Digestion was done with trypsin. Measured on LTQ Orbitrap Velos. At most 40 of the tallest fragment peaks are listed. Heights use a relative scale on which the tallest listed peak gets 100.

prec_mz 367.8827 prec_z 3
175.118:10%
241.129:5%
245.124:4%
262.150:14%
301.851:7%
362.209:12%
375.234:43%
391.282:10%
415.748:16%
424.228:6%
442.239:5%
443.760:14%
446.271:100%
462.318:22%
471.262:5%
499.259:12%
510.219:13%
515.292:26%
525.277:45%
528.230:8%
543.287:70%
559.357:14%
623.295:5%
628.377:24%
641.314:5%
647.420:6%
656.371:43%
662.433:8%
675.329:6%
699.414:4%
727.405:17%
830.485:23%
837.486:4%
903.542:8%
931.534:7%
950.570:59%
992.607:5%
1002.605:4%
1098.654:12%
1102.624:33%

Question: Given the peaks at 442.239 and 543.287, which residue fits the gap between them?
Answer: The match is threonine (T): gap 101.048, residue mass 101.048.

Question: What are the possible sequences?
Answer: TRPSTLALSR - high, 99%

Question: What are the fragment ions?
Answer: 175.118 = y1, 241.129 = b2-NH3, 245.124 = y2-NH3, 262.150 = y2, 362.209 = prec-NH3(3+), 375.234 = y3, 424.228 = b4-H2O, 442.239 = b4, 446.271 = y4, 515.292 = a5, 525.277 = b5-H2O, 543.287 = b5, 559.357 = y5, 628.377 = a6, 656.371 = b6, 699.414 = a7, 727.405 = b7

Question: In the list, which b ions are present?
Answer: b4, b5, b6 and b7.

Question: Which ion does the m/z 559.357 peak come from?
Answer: Ion: y5. m/z: 559.357. Corresponds to the last 5 residues (LALSR), charge 1+.